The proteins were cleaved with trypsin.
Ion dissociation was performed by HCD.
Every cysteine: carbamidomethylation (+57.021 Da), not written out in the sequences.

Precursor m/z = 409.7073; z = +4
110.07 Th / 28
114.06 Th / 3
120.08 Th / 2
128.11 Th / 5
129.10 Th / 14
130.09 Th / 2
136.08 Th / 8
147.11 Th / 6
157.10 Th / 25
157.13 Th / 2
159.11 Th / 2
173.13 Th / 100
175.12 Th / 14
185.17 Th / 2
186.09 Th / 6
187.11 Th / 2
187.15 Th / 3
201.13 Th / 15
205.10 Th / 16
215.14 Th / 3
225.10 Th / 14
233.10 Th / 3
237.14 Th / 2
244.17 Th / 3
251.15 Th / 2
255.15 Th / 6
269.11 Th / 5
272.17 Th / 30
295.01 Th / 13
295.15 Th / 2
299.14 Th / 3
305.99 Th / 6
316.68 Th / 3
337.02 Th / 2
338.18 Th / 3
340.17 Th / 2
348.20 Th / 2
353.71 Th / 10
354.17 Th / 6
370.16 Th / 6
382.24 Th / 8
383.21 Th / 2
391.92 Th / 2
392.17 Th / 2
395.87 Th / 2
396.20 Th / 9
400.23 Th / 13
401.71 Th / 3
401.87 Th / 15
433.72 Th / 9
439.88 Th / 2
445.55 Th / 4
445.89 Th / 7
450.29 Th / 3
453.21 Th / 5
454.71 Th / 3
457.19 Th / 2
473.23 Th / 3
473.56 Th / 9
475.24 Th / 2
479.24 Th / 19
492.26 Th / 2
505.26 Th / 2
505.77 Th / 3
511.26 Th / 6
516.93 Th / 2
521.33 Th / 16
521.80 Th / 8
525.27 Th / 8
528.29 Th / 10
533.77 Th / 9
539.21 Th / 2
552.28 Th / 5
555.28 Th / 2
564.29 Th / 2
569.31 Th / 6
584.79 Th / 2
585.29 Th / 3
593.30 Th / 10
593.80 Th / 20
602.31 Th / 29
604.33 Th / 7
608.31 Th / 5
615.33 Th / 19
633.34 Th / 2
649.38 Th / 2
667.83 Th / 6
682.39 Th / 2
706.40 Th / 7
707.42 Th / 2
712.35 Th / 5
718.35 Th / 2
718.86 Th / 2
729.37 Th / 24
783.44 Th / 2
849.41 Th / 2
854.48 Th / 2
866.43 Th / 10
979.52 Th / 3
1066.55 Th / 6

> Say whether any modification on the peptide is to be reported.
No, nothing to report.

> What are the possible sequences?
SLTMHSIHNSQQPR (confident, 99%)

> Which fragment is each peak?
173.13 a2; 272.17 y2; 602.31 y10++; 110.07 H immonium; 729.37 y6; 593.80 y10-NH3++; 615.33 y5; 479.24 y12+++; 205.10 internal TM-CO; 401.87 y10+++; 201.13 b2; 175.12 y1; 225.10 internal HS; 400.23 y3; 528.29 y4; 593.30 y10-H2O++; 866.43 y7; 433.72 y7++; 533.77 y9++; 525.27 y9-NH3++; 445.89 y11+++ isotope; 255.15 y2-NH3; 511.26 y4-NH3; 370.16 internal TMH; 1066.55 y9; 667.83 y11++; 712.35 y6-NH3; 269.11 internal MH; 445.55 y11+++; 187.15 internal LT-CO; 338.18 internal HSI; 979.52 y8; 233.10 internal TM; 215.14 internal LT; 383.21 y3-NH3; 516.93 y13+++; 251.15 internal IH; 718.86 y12++ isotope; 457.19 internal TMHS; 475.24 internal HSIH; 718.35 y12++